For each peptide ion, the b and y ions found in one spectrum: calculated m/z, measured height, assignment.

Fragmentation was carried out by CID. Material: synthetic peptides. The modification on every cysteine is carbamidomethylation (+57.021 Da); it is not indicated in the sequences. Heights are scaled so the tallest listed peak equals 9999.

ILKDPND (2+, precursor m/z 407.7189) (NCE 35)
134.045 / 100 <y1>
227.175 / 3401 <b2>
341.200 / 1600 <b6²⁺>
345.140 / 500 <y3>
460.167 / 300 <y4>
470.297 / 500 <b4>
588.262 / 9999 <y5>
681.393 / 400 <b6>
701.346 / 1899 <y6>

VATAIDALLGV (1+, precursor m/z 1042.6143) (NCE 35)
456.282 / 100 <b5>
472.313 / 200 <y5>
571.309 / 200 <b6>
587.340 / 100 <y6>
642.346 / 1100 <b7>
755.430 / 5800 <b8>
868.514 / 9999 <b9>
872.509 / 200 <y9>
925.535 / 5297 <b10>
943.546 / 200 <y10>

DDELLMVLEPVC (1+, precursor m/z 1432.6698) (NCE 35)
473.188 / 100 <b4>
504.212 / 200 <y4>
586.272 / 400 <b5>
617.296 / 200 <y5>
716.365 / 200 <y6>
717.312 / 600 <b6>
816.381 / 1899 <b7>
847.405 / 200 <y7>
929.465 / 2199 <b8>
1058.507 / 9999 <b9>
1155.560 / 100 <b10>
1254.629 / 1000 <b11>

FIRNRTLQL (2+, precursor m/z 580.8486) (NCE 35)
260.160 / 877 <y2>
261.160 / 702 <b2>
344.206 / 1578 <b5²⁺>
373.245 / 702 <y3>
394.730 / 1754 <b6²⁺>
417.261 / 1404 <b3>
450.772 / 2807 <y7²⁺>
451.272 / 3332 <b7²⁺>
474.292 / 175 <y4>
507.314 / 5439 <y8²⁺>
515.301 / 9999 <b8²⁺>
531.304 / 877 <b4>
630.393 / 1228 <y5>
687.405 / 526 <b5>
744.436 / 3332 <y6>
900.537 / 351 <y7>
901.537 / 702 <b7>
1013.621 / 351 <y8>

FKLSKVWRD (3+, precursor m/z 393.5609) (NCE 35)
134.045 / 300 <y1>
276.171 / 1400 <b2>
288.150 / 1600 <y4²⁺>
290.146 / 400 <y2>
302.694 / 400 <b5²⁺>
352.229 / 1500 <b6²⁺>
389.255 / 100 <b3>
452.256 / 9999 <y7²⁺>
476.287 / 2900 <b4>
516.303 / 2099 <y8²⁺>
523.319 / 1300 <b8²⁺>
575.294 / 1800 <y4>
604.382 / 700 <b5>
703.450 / 100 <b6>

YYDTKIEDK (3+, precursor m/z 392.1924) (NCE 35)
147.113 / 400 <y1>
252.637 / 200 <y4²⁺>
262.140 / 800 <y2>
316.684 / 200 <y5²⁺>
327.134 / 1000 <b2>
336.155 / 200 <b5²⁺>
367.208 / 9999 <y6²⁺>
424.722 / 7597 <y7²⁺>
442.161 / 3000 <b3>
457.219 / 300 <b7²⁺>
504.266 / 800 <y4>
506.253 / 3601 <y8²⁺>
514.732 / 300 <b8²⁺>
543.209 / 100 <b4>

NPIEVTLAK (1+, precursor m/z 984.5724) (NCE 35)
325.187 / 1897 <b3>
432.282 / 4138 <y4>
454.230 / 8276 <b4>
531.350 / 3103 <y5>
553.298 / 9999 <b5>
654.346 / 7240 <b6>
660.393 / 5517 <y6>
767.430 / 5170 <b7>
773.477 / 3447 <y7>
838.467 / 7070 <b8>
870.529 / 2069 <y8>

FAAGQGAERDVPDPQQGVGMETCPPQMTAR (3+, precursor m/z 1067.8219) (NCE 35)
347.204 / 200 <y3>
400.708 / 600 <y7²⁺>
475.230 / 100 <b5>
478.244 / 500 <y4>
480.723 / 200 <y8²⁺>
595.768 / 100 <y10²⁺>
600.294 / 200 <b12²⁺>
606.303 / 200 <y5>
703.356 / 700 <y6>
732.331 / 200 <b8>
767.844 / 900 <y14²⁺>
770.363 / 200 <b15²⁺>
800.408 / 9999 <y7>
831.873 / 1200 <y15²⁺>
834.392 / 1800 <b16²⁺>
862.903 / 1200 <b17²⁺>
888.432 / 400 <b9>
895.903 / 400 <y16²⁺>
912.437 / 5097 <b18²⁺>
940.948 / 1700 <b19²⁺>
944.429 / 8900 <y17²⁺>
960.439 / 2500 <y8>
1003.459 / 1000 <b10>
1006.468 / 2800 <b20²⁺>
1050.469 / 9701 <y19²⁺>
1061.487 / 900 <y9>
1100.003 / 400 <y20²⁺>
1102.528 / 8500 <b11>
1121.513 / 800 <b22²⁺>
1157.517 / 600 <y21²⁺>
1190.529 / 1999 <y10>
1199.580 / 200 <b12>
1201.529 / 6601 <b23²⁺>
1235.567 / 600 <y22²⁺>
1250.055 / 300 <b24²⁺>
1300.089 / 800 <y23²⁺>
1314.607 / 4499 <b13>
1321.570 / 700 <y11>
1362.611 / 600 <b26²⁺>
1364.118 / 800 <y25²⁺>
1378.591 / 3999 <y12>
1411.660 / 200 <b14>
1428.147 / 200 <y26²⁺>
1477.660 / 300 <y13>
1478.655 / 800 <b28²⁺>
1492.176 / 200 <y28²⁺>
1514.173 / 700 <b29²⁺>
1534.681 / 1200 <y14>
1539.719 / 600 <b15>
1662.740 / 200 <y15>
1667.777 / 400 <b16>
1823.867 / 200 <b18>

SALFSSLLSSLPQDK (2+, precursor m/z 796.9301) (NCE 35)
262.140 / 300 <y2>
272.160 / 100 <b3>
390.198 / 100 <y3>
419.229 / 200 <b4>
487.251 / 9999 <y4>
506.261 / 200 <b5>
593.293 / 100 <b6>
600.335 / 2500 <y5>
661.354 / 300 <y12²⁺>
687.367 / 2199 <y6>
706.377 / 700 <b7>
717.896 / 200 <y13²⁺>
774.399 / 4399 <y7>
819.461 / 1100 <b8>
887.483 / 2300 <y8>
906.493 / 1000 <b9>
993.525 / 500 <b10>
1000.567 / 500 <y9>
1087.599 / 700 <y10>
1106.609 / 1300 <b11>
1174.631 / 900 <y11>
1321.700 / 300 <y12>
1331.721 / 100 <b13>
1446.747 / 200 <b14>

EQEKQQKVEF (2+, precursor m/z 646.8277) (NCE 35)
453.756 / 454 <y7²⁺>
499.767 / 909 <b8²⁺>
522.292 / 454 <y4>
564.288 / 9999 <b9²⁺>
899.458 / 909 <b7>
998.527 / 909 <b8>